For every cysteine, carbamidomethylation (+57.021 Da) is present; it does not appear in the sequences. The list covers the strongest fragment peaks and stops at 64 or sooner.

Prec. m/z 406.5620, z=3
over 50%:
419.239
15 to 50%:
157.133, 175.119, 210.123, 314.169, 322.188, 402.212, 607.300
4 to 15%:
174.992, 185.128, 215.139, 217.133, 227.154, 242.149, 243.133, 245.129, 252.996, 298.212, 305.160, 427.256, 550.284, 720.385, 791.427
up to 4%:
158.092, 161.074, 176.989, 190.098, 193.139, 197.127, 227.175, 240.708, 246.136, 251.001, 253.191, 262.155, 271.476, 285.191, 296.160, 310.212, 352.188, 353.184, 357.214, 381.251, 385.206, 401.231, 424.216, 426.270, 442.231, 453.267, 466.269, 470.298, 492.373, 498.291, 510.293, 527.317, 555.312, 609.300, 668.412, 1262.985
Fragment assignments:
y1 175.119
y2 322.188
y3 419.239
y3++ 210.123
y4 550.284
y5 607.300
y6 720.385
y7 791.427
b2 185.128
b3 298.212
b4 427.256
b5 498.291
y1-NH3 158.092
y2-NH3 305.160
y3-H2O 401.231
y3-NH3 402.212
a2 157.133
a5 470.298
int(LE-CO) 215.139
int(PF-CO) 217.133
int(LL) 227.175
int(ALG) 242.149
int(LE) 243.133
int(PF) 245.129
int(LEA-H2O) 296.160
int(LEA) 314.169
Candidate: ALLEALGMPFR, 99%
PTMs: none
Calculated monoisotopic mass: 1216.6638 Da
Precursor mass error: +0.3 ppm
Backbone bonds with an ion: 9 of 10
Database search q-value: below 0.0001
Source protein: Large ribosomal subunit protein uL5 (rplE, Q6MJ25)
Species: Bdellovibrio bacteriovorus

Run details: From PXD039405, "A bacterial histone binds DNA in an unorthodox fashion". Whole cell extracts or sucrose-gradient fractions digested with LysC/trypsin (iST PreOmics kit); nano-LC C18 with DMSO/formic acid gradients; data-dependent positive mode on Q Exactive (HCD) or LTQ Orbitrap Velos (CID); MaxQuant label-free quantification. Proteins were digested with trypsin. Fragmentation technique: HCD.